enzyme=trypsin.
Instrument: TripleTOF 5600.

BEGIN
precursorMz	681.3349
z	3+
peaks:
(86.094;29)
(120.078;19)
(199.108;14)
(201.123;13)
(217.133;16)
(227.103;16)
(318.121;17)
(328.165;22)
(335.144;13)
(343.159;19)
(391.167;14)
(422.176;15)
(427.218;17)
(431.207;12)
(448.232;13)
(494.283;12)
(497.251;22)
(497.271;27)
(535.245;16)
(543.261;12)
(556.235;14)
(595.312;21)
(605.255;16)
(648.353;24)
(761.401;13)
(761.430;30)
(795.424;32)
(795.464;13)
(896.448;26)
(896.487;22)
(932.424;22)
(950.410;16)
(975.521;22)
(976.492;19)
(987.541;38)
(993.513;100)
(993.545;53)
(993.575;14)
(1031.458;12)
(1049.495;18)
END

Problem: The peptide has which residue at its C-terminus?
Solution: Arginine (R)

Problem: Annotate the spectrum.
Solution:
335.144: y(2) +C[+57.0215]R
448.232: y(3) +I
595.312: y(4) +F
795.424: y(6) +IS
896.448: y(7) +T
993.513: y(8) +P
497.271: y(8) 2+
343.159: b(3) +VDQ
605.255: b(5) +FD
950.410: b(8) +PFT
1049.495: b(9) +V
318.121: y(2)-NH3
431.207: y(3)-NH3
975.521: y(8)-H2O
976.492: y(8)-NH3
932.424: b(8)-H2O
199.108: int. PT
201.123: int. TV
86.094: imm. L/I
120.078: imm. F

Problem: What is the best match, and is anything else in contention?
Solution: VDQFDPFTVPTISFIC[+57.0215]R (prob. 0.99)

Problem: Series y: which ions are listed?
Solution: y2, y3, y4, y6, y7 and y8.